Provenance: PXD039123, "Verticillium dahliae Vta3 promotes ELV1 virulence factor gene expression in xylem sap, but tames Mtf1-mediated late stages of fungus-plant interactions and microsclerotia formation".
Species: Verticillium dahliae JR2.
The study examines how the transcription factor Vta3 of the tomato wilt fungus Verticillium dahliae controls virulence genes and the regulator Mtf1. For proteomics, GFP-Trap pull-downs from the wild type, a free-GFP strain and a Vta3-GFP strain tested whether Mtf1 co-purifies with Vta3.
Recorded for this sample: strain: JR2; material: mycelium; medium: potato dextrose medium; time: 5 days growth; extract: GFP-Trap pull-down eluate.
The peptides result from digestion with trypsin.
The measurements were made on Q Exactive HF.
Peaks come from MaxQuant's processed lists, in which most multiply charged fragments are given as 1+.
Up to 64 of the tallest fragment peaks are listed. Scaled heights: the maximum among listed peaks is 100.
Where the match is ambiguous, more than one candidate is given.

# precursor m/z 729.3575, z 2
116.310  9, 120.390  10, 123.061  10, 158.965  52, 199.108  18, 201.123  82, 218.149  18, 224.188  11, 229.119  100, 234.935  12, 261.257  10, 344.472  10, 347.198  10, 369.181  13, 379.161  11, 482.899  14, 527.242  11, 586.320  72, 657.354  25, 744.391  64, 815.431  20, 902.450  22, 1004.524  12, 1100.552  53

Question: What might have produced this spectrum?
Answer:
1. VEEPTSASAPAAEAK: confident

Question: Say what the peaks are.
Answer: 199.11 = internal PT; 201.12 = a2; 218.15 = y2; 229.12 = b2; 347.20 = y3; 586.32 = y6; 657.35 = y7; 744.39 = y8; 815.43 = y9; 902.45 = y10; 1100.55 = y12